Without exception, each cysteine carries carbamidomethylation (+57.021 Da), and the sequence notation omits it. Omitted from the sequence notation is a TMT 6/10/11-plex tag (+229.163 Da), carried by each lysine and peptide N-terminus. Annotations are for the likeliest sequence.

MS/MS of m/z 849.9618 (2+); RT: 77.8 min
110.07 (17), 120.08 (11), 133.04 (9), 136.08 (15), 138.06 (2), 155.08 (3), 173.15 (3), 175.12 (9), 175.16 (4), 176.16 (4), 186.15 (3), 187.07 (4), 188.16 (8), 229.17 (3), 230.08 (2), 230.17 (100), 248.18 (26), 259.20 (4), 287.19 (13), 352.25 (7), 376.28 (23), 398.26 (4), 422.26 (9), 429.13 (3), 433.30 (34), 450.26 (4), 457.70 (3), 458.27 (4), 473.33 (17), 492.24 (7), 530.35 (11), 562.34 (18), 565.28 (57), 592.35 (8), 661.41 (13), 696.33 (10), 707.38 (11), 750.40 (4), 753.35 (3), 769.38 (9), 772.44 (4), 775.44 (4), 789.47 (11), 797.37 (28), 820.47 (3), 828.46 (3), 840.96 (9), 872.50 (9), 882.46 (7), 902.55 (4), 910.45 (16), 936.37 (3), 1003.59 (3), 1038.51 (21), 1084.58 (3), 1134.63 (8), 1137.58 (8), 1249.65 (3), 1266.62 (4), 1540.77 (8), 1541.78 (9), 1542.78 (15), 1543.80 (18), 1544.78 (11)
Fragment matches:
m/z 376.28: y1
m/z 433.30: y2
m/z 562.34: y3
m/z 661.41: y4
m/z 789.47: y5
m/z 902.55: y6
m/z 1003.59: y7
m/z 1134.63: y8
m/z 1249.65: y9
m/z 287.19: b1
m/z 450.26: b2
m/z 565.28: b3
m/z 696.33: b4
m/z 797.37: b5
m/z 910.45: b6
m/z 1038.51: b7
m/z 1137.58: b8
m/z 1266.62: b9
m/z 772.44: y5-NH3
m/z 259.20: a1
m/z 422.26: a2
m/z 769.38: a5
m/z 882.46: a6
m/z 840.96: p-H2O 2+
m/z 187.07: internal EG
m/z 136.08: imm(Y)
m/z 230.17: intact tag
ID: GYDMTIQVEGK
ID confidence: 0.99
Modified residues: only the fixed ones
Explained intensity: 62%
Bond coverage: 10 of 10
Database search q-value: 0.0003
Source protein: Pregnancy zone protein-like (PZP, A0ABI7YCX2)
Protein positions: 313-323
Order not shown by the fragments: none

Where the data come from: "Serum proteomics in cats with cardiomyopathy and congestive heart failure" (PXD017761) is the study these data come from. The sample was prepared from Felis catus. The study looks for serum protein biomarkers of feline primary cardiomyopathy with congestive heart failure. Serum from cats with cardiomyopathy and congestive heart failure, cats with asymptomatic cardiomyopathy and healthy cats was compared by TMT-based quantitative proteomics. Each run is a TMT sixplex pool of five samples plus a pooled internal standard. Experimental condition: material: serum. enzyme=trypsin. Instrument: Q Exactive.